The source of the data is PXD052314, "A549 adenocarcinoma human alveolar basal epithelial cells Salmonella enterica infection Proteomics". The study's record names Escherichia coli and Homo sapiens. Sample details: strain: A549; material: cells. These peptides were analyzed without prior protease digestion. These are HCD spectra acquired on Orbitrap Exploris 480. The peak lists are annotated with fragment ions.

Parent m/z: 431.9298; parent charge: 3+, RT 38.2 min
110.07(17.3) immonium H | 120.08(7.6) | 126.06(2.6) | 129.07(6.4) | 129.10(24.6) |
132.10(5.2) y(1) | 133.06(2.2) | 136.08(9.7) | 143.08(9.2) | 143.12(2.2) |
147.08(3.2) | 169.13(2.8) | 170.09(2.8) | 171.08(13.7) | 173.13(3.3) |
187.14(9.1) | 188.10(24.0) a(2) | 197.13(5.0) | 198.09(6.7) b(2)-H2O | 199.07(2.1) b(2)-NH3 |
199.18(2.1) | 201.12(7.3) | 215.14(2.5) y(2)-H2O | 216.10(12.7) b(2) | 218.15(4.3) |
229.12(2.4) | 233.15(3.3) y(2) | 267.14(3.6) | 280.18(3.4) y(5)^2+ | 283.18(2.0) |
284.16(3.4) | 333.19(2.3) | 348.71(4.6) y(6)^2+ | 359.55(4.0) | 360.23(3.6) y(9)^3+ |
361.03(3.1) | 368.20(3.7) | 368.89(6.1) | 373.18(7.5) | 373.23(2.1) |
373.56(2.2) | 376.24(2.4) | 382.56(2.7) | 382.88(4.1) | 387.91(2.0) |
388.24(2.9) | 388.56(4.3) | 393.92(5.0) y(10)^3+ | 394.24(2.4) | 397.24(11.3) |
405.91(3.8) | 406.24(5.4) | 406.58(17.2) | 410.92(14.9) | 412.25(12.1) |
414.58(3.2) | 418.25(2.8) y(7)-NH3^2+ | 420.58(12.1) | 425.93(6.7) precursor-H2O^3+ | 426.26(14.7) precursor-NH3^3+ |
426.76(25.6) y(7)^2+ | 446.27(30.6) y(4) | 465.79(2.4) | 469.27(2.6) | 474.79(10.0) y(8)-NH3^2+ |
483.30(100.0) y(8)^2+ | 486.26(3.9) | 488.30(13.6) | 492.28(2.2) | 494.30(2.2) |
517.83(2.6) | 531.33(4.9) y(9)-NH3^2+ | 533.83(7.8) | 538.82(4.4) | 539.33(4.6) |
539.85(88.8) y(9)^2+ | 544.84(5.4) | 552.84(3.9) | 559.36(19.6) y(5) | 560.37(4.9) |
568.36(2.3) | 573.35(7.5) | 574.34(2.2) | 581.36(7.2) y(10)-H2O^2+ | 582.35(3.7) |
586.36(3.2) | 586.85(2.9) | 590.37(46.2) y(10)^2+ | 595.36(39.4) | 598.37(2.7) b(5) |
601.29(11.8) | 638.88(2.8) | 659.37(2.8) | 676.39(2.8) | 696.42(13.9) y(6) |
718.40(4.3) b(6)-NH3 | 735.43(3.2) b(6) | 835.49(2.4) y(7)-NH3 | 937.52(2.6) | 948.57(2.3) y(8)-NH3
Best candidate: NTILRHLGRTL
Confidence: near certain, 99%
Elemental formula: C56H100N20O15; Bond coverage: 9 of 10; Observed mass: 1292.768 Da; Residues whose order the peaks leave open: G8-R9